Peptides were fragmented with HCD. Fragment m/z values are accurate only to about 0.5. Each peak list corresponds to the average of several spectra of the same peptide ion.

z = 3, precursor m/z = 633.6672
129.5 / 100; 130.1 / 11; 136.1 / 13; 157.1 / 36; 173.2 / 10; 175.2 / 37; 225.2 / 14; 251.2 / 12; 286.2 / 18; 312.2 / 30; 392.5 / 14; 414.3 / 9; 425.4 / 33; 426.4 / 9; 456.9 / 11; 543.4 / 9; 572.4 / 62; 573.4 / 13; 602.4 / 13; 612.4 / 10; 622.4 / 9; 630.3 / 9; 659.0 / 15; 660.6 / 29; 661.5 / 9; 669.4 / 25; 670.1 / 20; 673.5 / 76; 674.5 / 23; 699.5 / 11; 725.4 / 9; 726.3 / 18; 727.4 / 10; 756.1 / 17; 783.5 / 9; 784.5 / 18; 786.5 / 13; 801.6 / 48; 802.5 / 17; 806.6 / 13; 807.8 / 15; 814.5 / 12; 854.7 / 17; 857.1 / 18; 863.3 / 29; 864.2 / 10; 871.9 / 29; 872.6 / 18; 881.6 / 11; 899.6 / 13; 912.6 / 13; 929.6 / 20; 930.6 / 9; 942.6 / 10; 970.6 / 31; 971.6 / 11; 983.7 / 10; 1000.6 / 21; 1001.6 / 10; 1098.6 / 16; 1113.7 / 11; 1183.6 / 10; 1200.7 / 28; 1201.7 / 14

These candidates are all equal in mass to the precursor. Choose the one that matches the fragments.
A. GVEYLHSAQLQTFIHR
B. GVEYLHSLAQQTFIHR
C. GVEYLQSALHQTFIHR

GVEYLHSLAQQTFIHR, option B. Matches among the b and y ions: 19 for A, 22 for B and 14 for C.

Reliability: confident
What each peak is:
* 673.5 = y5
* 572.4 = y4
* 801.6 = y6
* 175.2 = y1
* 157.1 = b2 or y1-H2O
* 425.4 = y3
* 970.6 = b9
* 312.2 = y2
* 863.3 = b15 2+ or y14-H2O 2+
* 871.9 = y14 2+
* 1200.7 = y10
* 669.4 = y11 2+
* 674.5 = y5 M+1
* 1000.6 = y8
* 929.6 = y7
* 726.3 = y12 2+
* 784.5 = y6-NH3
* 286.2 = b3
* 802.5 = y6 M+1
* 1098.6 = b10
* 807.8 = y13 2+
* 1201.7 = y10 M+1
* 136.1 = Imm-Y
* 912.6 = y7-NH3 or y15-H2O 2+
* 786.5 = b7
* 573.4 = y4 M+1
* 899.6 = b8
* 1113.7 = y9
* 971.6 = b9 M+1
* 699.5 = b6
* 881.6 = b8-H2O
* 1001.6 = y8 M+1
* 1183.6 = y10-NH3
* 930.6 = y7 M+1
* 783.5 = y6-H2O
* 426.4 = y3 M+1